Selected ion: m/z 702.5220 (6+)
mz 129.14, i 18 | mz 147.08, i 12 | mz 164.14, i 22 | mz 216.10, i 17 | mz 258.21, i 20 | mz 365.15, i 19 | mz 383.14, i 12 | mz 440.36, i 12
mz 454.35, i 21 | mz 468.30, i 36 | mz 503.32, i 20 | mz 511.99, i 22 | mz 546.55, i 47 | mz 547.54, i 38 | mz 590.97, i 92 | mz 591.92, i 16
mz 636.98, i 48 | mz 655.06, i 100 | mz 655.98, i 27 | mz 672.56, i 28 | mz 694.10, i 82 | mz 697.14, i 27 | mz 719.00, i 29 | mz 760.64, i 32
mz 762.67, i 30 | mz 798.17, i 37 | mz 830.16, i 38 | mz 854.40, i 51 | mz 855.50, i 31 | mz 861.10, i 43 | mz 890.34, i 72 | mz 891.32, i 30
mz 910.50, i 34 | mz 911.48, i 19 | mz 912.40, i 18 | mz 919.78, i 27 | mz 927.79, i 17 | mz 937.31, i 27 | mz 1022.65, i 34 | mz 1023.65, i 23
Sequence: RTPLPSEEPHQASLSSTLQRPSSLSSQQSWSTRAESTR
Confidence in the match: highly likely
PTMs: none | Elemental formula: C175H285N57O64 | Bonds covered: 15 of 37 | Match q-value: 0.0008 | Protein match: LIM domain only 7 (Lmo7, A0AAQ4VMW3) | Protein positions: 849-886 | Organism: Mus musculus | Precursor neutral mass: 4209.088 Da
Peaks accounted for: y8++ (454.35), y10++ (590.97), y11++ (655.06), y12++ (719.00), y13++ (762.67), y20+++ (760.64), y21+++ (798.17), y23+++ (861.10), y25+++ (927.79), b2+ (258.21), b4+ (468.30), b8+ (910.50), b11++ (636.98), b12++ (672.56), b23+++ (830.16), a1+ (129.14), a4+ (440.36), b8+ isotope (911.48)

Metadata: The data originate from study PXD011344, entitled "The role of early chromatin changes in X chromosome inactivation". Sample organism: Mus musculus. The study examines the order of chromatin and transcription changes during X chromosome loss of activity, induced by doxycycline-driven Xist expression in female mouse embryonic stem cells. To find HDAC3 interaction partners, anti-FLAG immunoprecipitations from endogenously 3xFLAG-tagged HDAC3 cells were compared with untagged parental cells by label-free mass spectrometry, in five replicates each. Conditions of this sample: strain: TX1072 female embryonic stem cell line or derived clone; material: embryonic stem cell nuclear extract; extract: anti-FLAG immunoprecipitation, on-bead digest. Proteolysis was carried out with trypsin. The instrument in this experiment was Orbitrap Fusion; ions were fragmented by HCD. MS2 resolution: low (0.5 m/z tolerance).